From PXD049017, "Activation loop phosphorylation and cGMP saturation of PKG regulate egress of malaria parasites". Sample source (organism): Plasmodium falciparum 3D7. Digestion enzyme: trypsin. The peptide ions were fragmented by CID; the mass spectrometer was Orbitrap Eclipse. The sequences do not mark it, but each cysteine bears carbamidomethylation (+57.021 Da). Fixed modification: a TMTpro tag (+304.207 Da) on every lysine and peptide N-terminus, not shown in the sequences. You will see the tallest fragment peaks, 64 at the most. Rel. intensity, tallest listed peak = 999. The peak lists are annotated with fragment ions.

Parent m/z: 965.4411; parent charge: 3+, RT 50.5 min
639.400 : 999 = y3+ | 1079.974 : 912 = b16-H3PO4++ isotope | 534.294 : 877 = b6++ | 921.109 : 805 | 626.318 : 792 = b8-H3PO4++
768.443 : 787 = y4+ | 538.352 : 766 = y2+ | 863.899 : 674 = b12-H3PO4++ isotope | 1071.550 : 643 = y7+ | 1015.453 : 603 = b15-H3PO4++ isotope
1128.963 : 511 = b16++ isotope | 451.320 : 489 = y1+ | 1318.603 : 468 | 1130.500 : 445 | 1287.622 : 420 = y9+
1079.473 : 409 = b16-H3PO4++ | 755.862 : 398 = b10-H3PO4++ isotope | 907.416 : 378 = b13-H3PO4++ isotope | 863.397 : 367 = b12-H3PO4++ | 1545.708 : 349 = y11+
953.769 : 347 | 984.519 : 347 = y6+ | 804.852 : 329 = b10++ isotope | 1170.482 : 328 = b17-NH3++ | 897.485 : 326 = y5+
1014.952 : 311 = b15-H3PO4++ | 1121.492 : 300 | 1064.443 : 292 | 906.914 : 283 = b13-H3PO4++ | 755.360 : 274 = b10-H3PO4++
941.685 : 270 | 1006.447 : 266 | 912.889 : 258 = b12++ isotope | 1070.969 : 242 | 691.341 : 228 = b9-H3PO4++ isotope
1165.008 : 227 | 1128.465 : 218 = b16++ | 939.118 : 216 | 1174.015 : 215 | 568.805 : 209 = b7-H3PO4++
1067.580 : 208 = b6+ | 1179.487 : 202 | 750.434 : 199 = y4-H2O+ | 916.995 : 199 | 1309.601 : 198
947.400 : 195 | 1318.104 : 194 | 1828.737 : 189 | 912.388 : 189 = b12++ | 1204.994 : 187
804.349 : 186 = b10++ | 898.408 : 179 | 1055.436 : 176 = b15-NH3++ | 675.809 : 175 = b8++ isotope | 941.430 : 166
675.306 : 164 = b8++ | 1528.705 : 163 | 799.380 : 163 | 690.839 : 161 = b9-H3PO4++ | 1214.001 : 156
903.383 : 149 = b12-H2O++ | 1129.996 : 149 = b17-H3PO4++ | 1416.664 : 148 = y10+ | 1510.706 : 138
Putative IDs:
1. RTNIYDS(+79.97)DEESESSEETSK (0.99)
PTMs: phosphorylation on S7 | Calculated mass: 2893.2999 Da | Precursor mass error: +0.5 ppm | Intensity explained: 71% | Cleavages seen: 11 of 18 | Species: Plasmodium falciparum | Observed mass: 2893.301 Da | Order taken from the database: R1-D6, S7-D8, S11-E12